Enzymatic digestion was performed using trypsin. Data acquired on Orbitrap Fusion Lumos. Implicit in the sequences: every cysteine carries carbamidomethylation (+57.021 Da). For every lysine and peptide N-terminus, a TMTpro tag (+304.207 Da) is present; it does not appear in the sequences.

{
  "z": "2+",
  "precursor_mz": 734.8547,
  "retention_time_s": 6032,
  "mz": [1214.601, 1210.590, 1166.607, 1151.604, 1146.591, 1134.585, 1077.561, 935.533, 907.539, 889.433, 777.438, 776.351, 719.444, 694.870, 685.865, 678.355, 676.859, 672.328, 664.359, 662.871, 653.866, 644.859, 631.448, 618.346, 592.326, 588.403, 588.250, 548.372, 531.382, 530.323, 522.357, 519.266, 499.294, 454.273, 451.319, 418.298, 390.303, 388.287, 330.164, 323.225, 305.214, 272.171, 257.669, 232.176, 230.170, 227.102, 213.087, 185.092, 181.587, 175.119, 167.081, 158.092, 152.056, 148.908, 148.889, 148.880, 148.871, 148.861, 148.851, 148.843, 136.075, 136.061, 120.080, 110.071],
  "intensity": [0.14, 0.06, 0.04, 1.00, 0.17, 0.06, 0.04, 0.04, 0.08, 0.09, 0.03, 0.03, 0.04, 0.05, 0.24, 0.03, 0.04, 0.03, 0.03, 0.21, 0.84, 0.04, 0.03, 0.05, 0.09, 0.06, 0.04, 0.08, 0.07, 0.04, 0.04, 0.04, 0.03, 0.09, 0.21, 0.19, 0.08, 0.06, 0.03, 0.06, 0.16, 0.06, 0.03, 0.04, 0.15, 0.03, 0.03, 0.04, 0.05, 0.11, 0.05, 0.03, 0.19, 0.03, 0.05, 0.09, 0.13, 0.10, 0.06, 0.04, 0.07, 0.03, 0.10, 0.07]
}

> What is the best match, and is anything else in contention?
LLGMS(ph)FM(ox)NR
Assignment confidence: almost certain

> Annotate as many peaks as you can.
imm. F	120.080
y1-NH3	158.092
y1	175.119
intact tag	305.214
a1	390.303
b1	418.298
y4-CH4SO	519.266
b2	531.382
b3	588.403
precursor-H3PO4^2	685.865
b4	719.444
b6-H3PO4	935.533

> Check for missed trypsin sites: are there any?
It has none.